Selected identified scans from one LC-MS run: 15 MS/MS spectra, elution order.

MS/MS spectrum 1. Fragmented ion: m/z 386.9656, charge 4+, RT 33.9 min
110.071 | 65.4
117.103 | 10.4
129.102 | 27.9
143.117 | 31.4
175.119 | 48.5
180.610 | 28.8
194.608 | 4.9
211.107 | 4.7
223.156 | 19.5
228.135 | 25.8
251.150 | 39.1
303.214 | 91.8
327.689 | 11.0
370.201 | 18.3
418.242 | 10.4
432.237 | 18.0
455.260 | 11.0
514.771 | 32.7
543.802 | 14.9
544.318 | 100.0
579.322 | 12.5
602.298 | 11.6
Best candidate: HLHAALRGDGVDKR
Confidence: 0.99
Chemical formula: C65H109N25O19
Precursor error: +0.1 ppm
Explained intensity: 59%
Species: Pseudomonas putida
Residues the ladder does not order: H1-L2, A5-G10
Ions assigned: 303.214 -> y(2); 110.071 -> imm H; 175.119 -> y(1); 251.150 -> b(2); 514.771 -> b(10)²⁺; 223.156 -> a(2); 370.201 -> b(3)-H2O; 432.237 -> y(12)³⁺; 543.802 -> y(10)²⁺; 579.322 -> y(11)²⁺; 418.242 -> y(3); 194.608 -> b(3)²⁺

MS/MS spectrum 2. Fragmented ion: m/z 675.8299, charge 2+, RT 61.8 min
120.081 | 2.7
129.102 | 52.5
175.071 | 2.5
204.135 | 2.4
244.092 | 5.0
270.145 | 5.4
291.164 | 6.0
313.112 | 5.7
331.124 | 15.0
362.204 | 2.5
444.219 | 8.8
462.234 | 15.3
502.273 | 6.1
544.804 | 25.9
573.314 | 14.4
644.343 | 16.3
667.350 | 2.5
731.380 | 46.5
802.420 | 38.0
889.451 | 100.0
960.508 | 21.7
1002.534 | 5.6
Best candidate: SSSSLSASAAANAAR
Confidence: 0.90
Chemical formula: C52H91N19O23
Precursor error: -6.1 ppm
Explained intensity: 62%
Species: Pseudomonas putida
Residues the ladder does not order: A11-R15
Ions assigned: 889.451 -> y(10); 731.380 -> y(8); 802.420 -> y(9); 644.343 -> y(7); 331.124 -> b(4)-H2O; 573.314 -> y(6); 502.273 -> y(5); 1002.534 -> y(11); 244.092 -> b(3)-H2O; 175.071 -> b(2)

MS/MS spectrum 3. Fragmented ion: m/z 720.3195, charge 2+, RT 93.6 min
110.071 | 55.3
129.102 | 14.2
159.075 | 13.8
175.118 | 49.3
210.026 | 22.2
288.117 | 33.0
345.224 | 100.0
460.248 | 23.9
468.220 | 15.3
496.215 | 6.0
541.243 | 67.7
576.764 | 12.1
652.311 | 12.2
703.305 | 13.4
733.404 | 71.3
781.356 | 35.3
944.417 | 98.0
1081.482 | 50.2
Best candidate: TGEAHYEQWYR
Confidence: 0.99
Chemical formula: C65H86N18O20
Precursor error: -1.5 ppm
Explained intensity: 65%
Species: Pseudomonas putida
Residues the ladder does not order: T1-G2, Q8-Y10
Ions assigned: 944.417 -> y(6); 541.243 -> y(7)²⁺; 110.071 -> imm H; 1081.482 -> y(7); 175.118 -> y(1); 781.356 -> y(5); 288.117 -> b(3); 468.220 -> a(5); 159.075 -> b(2); 652.311 -> y(4); 576.764 -> y(8)²⁺; 496.215 -> b(5)

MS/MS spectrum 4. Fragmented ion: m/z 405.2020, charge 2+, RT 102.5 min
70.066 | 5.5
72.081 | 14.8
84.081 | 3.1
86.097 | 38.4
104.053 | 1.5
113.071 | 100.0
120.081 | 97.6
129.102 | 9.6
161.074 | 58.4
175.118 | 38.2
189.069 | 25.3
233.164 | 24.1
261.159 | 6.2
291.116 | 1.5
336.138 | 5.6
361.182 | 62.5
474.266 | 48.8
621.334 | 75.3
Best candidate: GMFLADR
Confidence: 0.98
Chemical formula: C35H56N10O10S
Precursor error: -0.9 ppm
Explained intensity: 78%
Species: Pseudomonas putida
Residues the ladder does not order: G1-M2, A5-D6
Ions assigned: 120.081 -> imm F; 621.334 -> y(5); 361.182 -> y(3); 161.074 -> a(2); 474.266 -> y(4); 86.097 -> imm L/I; 175.118 -> y(1); 189.069 -> b(2); 233.164 -> FL-CO internal; 261.159 -> FL internal; 336.138 -> b(3); 104.053 -> imm M

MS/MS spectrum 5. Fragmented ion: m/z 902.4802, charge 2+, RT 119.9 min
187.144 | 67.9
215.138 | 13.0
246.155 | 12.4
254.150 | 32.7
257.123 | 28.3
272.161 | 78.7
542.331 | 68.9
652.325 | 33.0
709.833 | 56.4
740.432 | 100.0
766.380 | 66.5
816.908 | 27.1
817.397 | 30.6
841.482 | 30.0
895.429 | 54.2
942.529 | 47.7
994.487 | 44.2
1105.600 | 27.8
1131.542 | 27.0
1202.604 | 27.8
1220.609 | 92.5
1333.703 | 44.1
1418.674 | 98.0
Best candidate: TLQQLDYTTPTPVQAK
Confidence: 0.99
Chemical formula: C80H130N20O27
Precursor error: +2.4 ppm
Explained intensity: 49%
Species: Pseudomonas putida
Residues the ladder does not order: T1-L2, P10-T11, P12-K16
Ions assigned: 740.432 -> y(7); 1220.609 -> y(11); 542.331 -> y(5); 187.144 -> a(2); 942.529 -> y(9); 1333.703 -> y(12); 841.482 -> y(8); 257.123 -> QQ internal; 1105.600 -> y(10); 1202.604 -> y(11)-H2O; 215.138 -> b(2)

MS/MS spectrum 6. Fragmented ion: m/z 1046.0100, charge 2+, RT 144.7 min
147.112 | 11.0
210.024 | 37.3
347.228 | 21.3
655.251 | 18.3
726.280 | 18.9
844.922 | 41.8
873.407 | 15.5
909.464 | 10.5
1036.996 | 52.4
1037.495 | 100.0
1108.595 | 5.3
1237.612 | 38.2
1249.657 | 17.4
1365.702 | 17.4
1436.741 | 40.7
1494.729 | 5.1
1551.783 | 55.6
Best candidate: C[Carbamidomethyl]LEHDAKEELNLYESIK
Confidence: 0.95
Competing matches: C[Carbamidomethyl]LEHDAKEEINLYESIK [0.05]
Chemical formula: C90H143N23O32S
Precursor error: +3.1 ppm
Explained intensity: 85%
Species: Pseudomonas putida
Residues the ladder does not order: C1-L2, E9-E14, S15-I16
Ions assigned for the leading candidate: 1037.495 -> parent-NH3²⁺; 1551.783 -> y(13); 1036.996 -> parent-H2O²⁺; 844.922 -> y(14)²⁺; 1436.741 -> y(12); 1237.612 -> y(10); 347.228 -> y(3); 726.280 -> b(6); 655.251 -> b(5); 1365.702 -> y(11); 147.112 -> y(1); 909.464 -> y(15)²⁺; 1108.595 -> y(9)

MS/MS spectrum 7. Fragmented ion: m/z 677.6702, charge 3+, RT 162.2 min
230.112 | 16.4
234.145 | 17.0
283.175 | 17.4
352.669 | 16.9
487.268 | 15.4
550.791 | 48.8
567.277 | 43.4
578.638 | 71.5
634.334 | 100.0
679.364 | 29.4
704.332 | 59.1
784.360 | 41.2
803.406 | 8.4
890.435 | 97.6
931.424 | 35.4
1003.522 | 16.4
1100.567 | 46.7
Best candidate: [Gln->pyro-Glu]-QADPGKGFFPLSVHYQEK
Confidence: 0.90
Chemical formula: C95H135N23O27
Precursor error: -0.5 ppm
Explained intensity: 91%
Species: Pseudomonas putida
Residues the ladder does not order: Q1-D3, P4-F8, Y15-K18
Ions assigned: 634.334 -> PGKGFF internal; 890.435 -> y(7); 578.638 -> y(15)³⁺; 704.332 -> y(5); 550.791 -> y(9)²⁺; 1100.567 -> y(9); 567.277 -> y(4); 784.360 -> b(8); 931.424 -> b(9); 283.175 -> PGK internal; 352.669 -> y(5)²⁺; 1003.522 -> y(8); 487.268 -> PGKGF internal; 803.406 -> y(6)

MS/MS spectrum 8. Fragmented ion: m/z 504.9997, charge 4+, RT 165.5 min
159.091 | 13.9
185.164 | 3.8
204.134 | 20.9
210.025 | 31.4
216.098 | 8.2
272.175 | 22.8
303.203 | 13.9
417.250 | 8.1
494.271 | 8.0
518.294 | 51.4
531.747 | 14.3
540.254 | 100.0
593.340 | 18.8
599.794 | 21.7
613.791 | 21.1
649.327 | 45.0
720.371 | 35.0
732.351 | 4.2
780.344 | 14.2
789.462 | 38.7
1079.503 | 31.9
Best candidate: WIHHFGVSDFAAMTNVGK
Confidence: 0.90
Chemical formula: C93H133N25O24S
Precursor error: +1.0 ppm
Explained intensity: 71%
Species: Pseudomonas putida
Residues the ladder does not order: W1-D9, G17-K18
Ions assigned: 540.254 -> b(9)²⁺; 518.294 -> y(5); 649.327 -> y(6); 720.371 -> y(7); 1079.503 -> b(9); 272.175 -> a(2); 613.791 -> b(10)²⁺; 204.134 -> y(2); 159.091 -> imm W; 303.203 -> y(3); 216.098 -> TN internal; 417.250 -> y(4)

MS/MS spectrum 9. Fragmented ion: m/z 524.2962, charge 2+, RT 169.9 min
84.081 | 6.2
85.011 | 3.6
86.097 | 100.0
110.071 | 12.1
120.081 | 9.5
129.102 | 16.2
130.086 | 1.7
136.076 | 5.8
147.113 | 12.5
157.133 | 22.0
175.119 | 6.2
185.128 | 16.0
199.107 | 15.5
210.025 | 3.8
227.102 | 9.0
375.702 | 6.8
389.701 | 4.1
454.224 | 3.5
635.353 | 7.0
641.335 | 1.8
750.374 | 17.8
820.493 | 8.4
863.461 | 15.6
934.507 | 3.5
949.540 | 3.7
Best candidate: LAIDDFVVR
Confidence: 0.99
Chemical formula: C48H78N12O14
Precursor error: +1.7 ppm
Explained intensity: 63%
Species: Pseudomonas putida
Residues the ladder does not order: D5-V8
Ions assigned: 86.097 -> imm L/I; 157.133 -> a(2); 750.374 -> y(6); 185.128 -> b(2); 863.461 -> y(7); 120.081 -> imm F; 635.353 -> y(5); 175.119 -> y(1); 934.507 -> y(8)

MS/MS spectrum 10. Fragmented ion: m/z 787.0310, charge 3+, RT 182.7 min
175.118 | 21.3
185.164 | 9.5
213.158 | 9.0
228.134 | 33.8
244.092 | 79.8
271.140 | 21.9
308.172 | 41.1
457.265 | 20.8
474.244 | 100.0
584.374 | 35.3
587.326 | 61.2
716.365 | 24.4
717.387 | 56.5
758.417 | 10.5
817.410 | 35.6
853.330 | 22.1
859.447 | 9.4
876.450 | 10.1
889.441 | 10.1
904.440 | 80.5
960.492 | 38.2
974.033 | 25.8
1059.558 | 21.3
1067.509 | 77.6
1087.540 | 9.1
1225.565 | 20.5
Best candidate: EAYESC[Carbamidomethyl]LPALSAYSTELGQNR
Confidence: 0.90
Chemical formula: C100H155N27O37S
Precursor error: -3.7 ppm
Explained intensity: 50%
Species: Pseudomonas putida
Residues the ladder does not order: E1-L7, P8-L10, S11-A12, G18-N20
Ions assigned: 474.244 -> y(4); 904.440 -> y(8); 1067.509 -> y(9); 587.326 -> y(5); 817.410 -> y(7); 716.365 -> y(6); 853.330 -> b(7); 175.118 -> y(1); 1225.565 -> y(11)

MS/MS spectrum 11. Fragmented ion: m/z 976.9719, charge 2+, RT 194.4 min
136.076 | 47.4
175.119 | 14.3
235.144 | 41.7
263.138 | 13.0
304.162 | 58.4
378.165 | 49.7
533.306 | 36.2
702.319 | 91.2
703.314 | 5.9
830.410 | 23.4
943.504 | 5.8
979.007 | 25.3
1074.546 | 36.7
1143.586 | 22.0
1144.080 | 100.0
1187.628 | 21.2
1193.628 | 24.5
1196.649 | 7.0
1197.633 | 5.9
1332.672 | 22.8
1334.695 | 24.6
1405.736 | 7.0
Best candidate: GQSSGMAFIMLKPWDER
Confidence: 0.99
Chemical formula: C86H133N23O25S2
Precursor error: +0.4 ppm
Explained intensity: 41%
Species: Pseudomonas putida
Residues the ladder does not order: G1-M6, P13-D15
Ions assigned: 702.319 -> y(5); 304.162 -> y(2); 1074.546 -> y(8); 1334.695 -> y(10); 830.410 -> y(6); 1187.628 -> y(9); 175.119 -> y(1); 1405.736 -> y(11); 943.504 -> y(7)

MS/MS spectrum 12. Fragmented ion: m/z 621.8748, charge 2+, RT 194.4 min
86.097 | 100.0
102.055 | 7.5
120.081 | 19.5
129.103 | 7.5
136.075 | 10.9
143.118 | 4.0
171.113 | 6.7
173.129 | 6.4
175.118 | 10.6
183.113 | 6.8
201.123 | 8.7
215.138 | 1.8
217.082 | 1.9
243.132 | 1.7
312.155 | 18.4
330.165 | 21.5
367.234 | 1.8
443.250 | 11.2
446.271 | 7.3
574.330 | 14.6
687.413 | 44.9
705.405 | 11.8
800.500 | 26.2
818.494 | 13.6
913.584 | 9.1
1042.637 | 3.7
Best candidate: LSELILQALSR
Confidence: 0.99
Chemical formula: C55H99N15O17
Precursor error: +0.6 ppm
Explained intensity: 80%
Species: Pseudomonas putida
Residues the ladder does not order: L1-S2, A8-S10
Ions assigned: 86.097 -> imm L/I; 687.413 -> y(6); 800.500 -> y(7); 330.165 -> b(3); 312.155 -> b(3)-H2O; 574.330 -> y(5); 443.250 -> b(4); 175.118 -> y(1); 913.584 -> y(8); 201.123 -> b(2); 102.055 -> imm E; 446.271 -> y(4); 183.113 -> b(2)-H2O; 173.129 -> a(2); 1042.637 -> y(9); 217.082 -> SE internal; 215.138 -> EL-CO internal; 243.132 -> EL internal

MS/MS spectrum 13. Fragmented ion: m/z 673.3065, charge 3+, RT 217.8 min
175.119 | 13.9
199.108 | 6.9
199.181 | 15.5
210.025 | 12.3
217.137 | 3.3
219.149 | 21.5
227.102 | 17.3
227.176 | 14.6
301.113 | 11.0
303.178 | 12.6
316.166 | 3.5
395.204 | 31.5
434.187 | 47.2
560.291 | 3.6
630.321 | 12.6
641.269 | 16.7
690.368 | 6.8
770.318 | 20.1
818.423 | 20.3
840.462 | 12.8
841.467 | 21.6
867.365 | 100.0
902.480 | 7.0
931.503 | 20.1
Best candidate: LLMVFTDAEMPEMDGYR
Confidence: 0.90
Chemical formula: C88H136N20O28S3
Precursor error: -0.9 ppm
Explained intensity: 63%
Species: Pseudomonas putida
Residues the ladder does not order: M3-M10, M13-D14, G15-Y16
Ions assigned: 867.365 -> y(7); 434.187 -> y(7)²⁺; 395.204 -> y(3); 770.318 -> y(6); 227.102 -> PE internal; 641.269 -> y(5); 199.181 -> a(2); 227.176 -> b(2); 175.119 -> y(1); 199.108 -> PE-CO internal

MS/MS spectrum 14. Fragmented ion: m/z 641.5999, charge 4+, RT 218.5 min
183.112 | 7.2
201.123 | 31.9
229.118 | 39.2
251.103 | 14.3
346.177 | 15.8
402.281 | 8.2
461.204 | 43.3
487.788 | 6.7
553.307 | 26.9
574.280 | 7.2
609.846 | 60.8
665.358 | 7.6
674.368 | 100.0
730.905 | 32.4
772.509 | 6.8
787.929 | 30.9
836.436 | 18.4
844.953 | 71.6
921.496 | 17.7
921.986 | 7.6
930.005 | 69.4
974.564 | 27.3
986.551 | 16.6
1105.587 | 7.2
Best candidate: LDYSILGLNNLELMSDKLEVRK
Confidence: 0.99
Chemical formula: C113H191N29O36S
Precursor error: -0.9 ppm
Explained intensity: 95%
Species: Pseudomonas putida
Residues the ladder does not order: L1-D2, Y3-I5, G7-L8, S15-D16, K17-E19, V20-K22
Ions assigned: 674.368 -> y(11)²⁺; 844.953 -> y(14)²⁺; 930.005 -> y(16)²⁺; 609.846 -> y(10)²⁺; 461.204 -> b(4)-H2O; 229.118 -> b(2); 730.905 -> y(12)²⁺; 201.123 -> a(2); 787.929 -> y(13)²⁺; 974.564 -> y(8); 553.307 -> y(9)²⁺; 836.436 -> y(14)-NH3²⁺; 921.496 -> y(16)-NH3²⁺; 986.551 -> y(17)²⁺; 251.103 -> YS internal; 402.281 -> y(3); 665.358 -> y(11)-H2O²⁺; 574.280 -> b(5)-H2O; 1105.587 -> y(9); 772.509 -> y(6); 487.788 -> y(8)²⁺

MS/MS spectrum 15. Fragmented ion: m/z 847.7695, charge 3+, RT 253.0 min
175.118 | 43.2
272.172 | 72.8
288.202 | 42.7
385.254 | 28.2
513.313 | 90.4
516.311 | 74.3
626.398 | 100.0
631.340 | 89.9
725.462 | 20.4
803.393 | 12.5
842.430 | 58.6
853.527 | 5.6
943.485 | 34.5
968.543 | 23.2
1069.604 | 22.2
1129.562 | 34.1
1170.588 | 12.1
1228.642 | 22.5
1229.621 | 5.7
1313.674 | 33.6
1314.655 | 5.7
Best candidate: AASDRELVTWVDETDQVLGALPR
Confidence: 0.99
Chemical formula: C110H177N31O38
Precursor error: -0.2 ppm
Explained intensity: 71%
Species: Pseudomonas putida
Residues the ladder does not order: A1-V8, D12-E13, G19-A20
Ions assigned: 626.398 -> y(6); 513.313 -> y(5); 272.172 -> y(2); 842.430 -> b(8); 175.118 -> y(1); 943.485 -> b(9); 1129.562 -> b(10); 1313.674 -> y(12); 385.254 -> y(3); 968.543 -> y(9); 1228.642 -> b(11); 1069.604 -> y(10); 725.462 -> y(7); 853.527 -> y(8)

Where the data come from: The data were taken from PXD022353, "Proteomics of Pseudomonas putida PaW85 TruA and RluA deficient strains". The material is from Pseudomonas putida KT2440. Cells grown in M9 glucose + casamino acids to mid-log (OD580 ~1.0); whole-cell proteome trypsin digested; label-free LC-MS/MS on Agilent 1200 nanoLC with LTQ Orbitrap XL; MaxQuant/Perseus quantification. Sample details: strain: PaW85 (KT2440 isogenic); material: whole cells; genotype: truA deletion; medium: M9 glucose + casamino acids; time: mid-log phase. Proteolysis: trypsin. The instrument was LTQ Orbitrap XL.